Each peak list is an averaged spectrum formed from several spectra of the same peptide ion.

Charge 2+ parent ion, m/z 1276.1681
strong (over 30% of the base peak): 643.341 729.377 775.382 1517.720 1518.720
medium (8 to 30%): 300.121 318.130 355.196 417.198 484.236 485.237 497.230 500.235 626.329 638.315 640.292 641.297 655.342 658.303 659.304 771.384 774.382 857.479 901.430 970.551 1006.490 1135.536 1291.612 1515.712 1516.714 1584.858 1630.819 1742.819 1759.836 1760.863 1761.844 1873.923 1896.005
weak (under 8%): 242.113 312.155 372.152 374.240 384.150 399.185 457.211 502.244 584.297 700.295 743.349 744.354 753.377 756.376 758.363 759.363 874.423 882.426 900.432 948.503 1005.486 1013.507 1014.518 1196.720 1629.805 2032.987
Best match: AVLGEN(deam)APVDSWDLILKPENLEK
Estimated confidence: strong, 90%
Modified residues: deamidation on N6
Formula: C115H183N27O38
Order not fixed by the main ion series: A1-A7, V9-D10, S11-D13, P18-K23
Peak labels: 638.315 (b7-18), 729.377 (y6), 753.377 (b8), 857.479 (y7), 948.503 (y16^2+), 970.551 (y8), 1196.720 (y10), 1584.858 (y13), 1896.005 (y16)

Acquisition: Sample origin: Escherichia coli. The data were collected using HCD fragmentation.